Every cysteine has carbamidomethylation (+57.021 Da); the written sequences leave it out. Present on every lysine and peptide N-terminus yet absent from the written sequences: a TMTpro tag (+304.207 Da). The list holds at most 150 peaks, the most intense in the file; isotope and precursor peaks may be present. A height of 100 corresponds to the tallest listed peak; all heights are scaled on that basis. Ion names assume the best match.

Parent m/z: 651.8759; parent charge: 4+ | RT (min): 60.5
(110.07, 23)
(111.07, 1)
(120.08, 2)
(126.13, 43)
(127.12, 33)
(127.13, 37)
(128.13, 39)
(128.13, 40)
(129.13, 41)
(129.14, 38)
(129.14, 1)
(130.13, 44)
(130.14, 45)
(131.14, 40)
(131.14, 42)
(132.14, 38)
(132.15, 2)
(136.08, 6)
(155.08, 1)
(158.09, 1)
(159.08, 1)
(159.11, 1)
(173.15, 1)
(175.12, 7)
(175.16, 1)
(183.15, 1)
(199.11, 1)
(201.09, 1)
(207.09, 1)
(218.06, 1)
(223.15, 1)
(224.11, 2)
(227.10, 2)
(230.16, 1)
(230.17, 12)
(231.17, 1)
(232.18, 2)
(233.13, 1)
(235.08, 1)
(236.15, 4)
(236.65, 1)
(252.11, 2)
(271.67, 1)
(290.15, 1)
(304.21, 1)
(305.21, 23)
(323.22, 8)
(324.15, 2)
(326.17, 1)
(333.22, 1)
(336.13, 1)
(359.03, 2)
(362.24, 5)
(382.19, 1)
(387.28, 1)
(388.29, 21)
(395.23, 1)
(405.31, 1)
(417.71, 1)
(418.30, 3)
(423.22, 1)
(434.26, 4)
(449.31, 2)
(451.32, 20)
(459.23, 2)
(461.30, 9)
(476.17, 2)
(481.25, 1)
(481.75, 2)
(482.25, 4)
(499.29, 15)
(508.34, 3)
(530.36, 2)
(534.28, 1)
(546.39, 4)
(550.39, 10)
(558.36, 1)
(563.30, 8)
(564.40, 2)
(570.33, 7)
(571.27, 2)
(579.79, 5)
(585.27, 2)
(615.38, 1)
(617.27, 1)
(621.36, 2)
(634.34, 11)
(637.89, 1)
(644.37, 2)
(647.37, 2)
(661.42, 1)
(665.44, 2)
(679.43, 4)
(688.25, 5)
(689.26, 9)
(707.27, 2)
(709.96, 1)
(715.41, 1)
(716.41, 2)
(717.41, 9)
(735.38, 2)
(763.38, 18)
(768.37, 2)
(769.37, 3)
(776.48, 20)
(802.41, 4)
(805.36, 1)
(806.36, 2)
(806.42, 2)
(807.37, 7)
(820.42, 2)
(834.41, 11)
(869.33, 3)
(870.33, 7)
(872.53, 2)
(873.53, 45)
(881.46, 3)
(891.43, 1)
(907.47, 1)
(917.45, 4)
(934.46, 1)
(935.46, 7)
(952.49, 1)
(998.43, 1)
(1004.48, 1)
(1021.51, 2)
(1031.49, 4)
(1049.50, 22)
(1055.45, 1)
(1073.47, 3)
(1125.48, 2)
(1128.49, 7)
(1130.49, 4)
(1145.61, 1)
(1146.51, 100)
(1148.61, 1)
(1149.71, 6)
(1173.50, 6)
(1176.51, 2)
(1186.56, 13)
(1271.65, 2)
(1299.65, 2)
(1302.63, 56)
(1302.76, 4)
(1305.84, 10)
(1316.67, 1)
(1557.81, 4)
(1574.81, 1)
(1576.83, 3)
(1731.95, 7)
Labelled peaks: 451.32 y1 +K, 550.39 y2 +V, 679.43 y3 +E, 776.48 y4 +P, 873.53 y5 +P, 1305.84 y6 +K, 709.96 y7++ +L, 434.26 b1 +E, 563.30 b2 +E, 634.34 b3 +A, 763.38 b4 +E, 834.41 b5 +A, 935.46 b6 +T, 1049.50 b7 +N, 1186.56 b8 +H, 1299.65 b9 +L, 1731.95 b10 +K, 661.42 y3-H2O, 917.45 b6-H2O, 1031.49 b7-H2O, 585.27 b8-NH3++, 735.38 a4, 806.42 a5, 907.47 a6, 1021.51 a7, 1271.65 a9, 647.37 parent-H2O++++, 324.15 internal PPE, 326.17 internal PEV, 423.22 internal PPEV, 110.07 H immonium, 305.21 cleaved tag, 126.13 reporter, 127.12 reporter, 127.13 reporter, 128.13 reporter, 128.13 reporter, 129.13 reporter, 129.14 reporter, 129.14 reporter, 130.13 reporter, 130.14 reporter, 131.14 reporter, 131.14 reporter, 132.14 reporter, 132.15 reporter, 111.07 H immonium M+1
Possible identities: {"EEAEATNHLKPPEVK": "secure, 99%"}
Formula: C97[13C]21H193N23[15N]6O35
Calculated mass: 2603.4741 Da
Precursor error: +0.2 ppm
Bonds covered: 14 of 14
Taxon: Mus musculus
Measured neutral mass: 2603.474 Da
Residues the ladder does not order: none

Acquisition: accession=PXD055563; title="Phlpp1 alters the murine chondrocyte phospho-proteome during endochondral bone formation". Sample origin: Mus musculus. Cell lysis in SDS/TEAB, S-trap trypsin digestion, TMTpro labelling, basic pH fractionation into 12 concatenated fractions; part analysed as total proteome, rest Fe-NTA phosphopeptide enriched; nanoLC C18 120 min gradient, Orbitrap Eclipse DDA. enzyme=trypsin.